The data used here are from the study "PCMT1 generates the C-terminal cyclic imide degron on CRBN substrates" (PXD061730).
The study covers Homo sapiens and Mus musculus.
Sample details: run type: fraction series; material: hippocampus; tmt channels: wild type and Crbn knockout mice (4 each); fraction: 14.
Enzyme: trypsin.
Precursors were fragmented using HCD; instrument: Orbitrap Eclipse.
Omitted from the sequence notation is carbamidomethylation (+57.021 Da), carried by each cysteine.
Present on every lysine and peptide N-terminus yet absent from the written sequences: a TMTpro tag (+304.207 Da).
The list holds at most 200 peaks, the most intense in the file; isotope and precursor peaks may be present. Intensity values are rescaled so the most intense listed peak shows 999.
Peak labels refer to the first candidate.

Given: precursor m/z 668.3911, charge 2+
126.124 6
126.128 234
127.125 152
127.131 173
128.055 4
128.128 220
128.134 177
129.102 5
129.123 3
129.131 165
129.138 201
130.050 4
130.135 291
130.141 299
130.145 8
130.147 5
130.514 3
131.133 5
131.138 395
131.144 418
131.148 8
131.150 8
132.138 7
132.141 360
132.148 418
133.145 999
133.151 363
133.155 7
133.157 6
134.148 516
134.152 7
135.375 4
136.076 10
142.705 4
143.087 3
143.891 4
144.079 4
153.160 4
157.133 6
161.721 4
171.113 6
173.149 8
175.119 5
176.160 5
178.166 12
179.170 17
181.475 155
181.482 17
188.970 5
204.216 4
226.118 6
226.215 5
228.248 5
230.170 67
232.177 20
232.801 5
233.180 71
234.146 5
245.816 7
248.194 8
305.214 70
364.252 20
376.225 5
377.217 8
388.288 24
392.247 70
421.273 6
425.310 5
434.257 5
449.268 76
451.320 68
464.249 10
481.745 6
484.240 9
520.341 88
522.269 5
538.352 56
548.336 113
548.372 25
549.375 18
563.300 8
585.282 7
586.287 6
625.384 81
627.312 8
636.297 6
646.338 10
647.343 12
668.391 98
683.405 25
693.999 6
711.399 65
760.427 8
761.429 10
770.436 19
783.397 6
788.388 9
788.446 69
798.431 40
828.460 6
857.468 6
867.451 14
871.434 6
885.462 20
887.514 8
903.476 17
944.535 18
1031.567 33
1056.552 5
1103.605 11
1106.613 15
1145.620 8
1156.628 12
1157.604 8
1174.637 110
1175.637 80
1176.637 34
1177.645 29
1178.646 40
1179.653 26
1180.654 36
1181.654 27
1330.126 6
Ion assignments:
451.320	y1
538.352	y2
625.384	y3
788.446	y4
887.514	y5
944.535	y6
392.247	b1
449.268	b2
548.336	b3
711.399	b4
798.431	b5
885.462	b6
770.436	y4-H2O
867.451	b6-H2O
364.252	a1
421.273	a2
520.341	a3
683.405	a4
857.468	a6
668.391	precursor++
136.076	imm. Y
305.214	cleaved tag
126.124	reporter ion
126.128	reporter ion
127.125	reporter ion
127.131	reporter ion
128.128	reporter ion
128.134	reporter ion
129.131	reporter ion
129.138	reporter ion
130.135	reporter ion
130.141	reporter ion
130.145	reporter ion
130.147	reporter ion
131.133	reporter ion
131.138	reporter ion
131.144	reporter ion
131.148	reporter ion
131.150	reporter ion
132.138	reporter ion
132.141	reporter ion
132.148	reporter ion
133.145	reporter ion
133.151	reporter ion
133.155	reporter ion
133.157	reporter ion
134.148	reporter ion
134.152	reporter ion
Call: SGVYSSK
Certainty: confident
Chemical formula: C47[13C]14H100N10[15N]4O18 | Monoisotopic mass: 1334.7691 Da | Precursor error: -1.1 ppm | Matched intensity: 84% | Bond coverage: 6 of 6 | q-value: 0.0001 | Protein: Pro-cathepsin H (Ctsh, P49935) | Species: Mus musculus | Observed mass: 1334.768 Da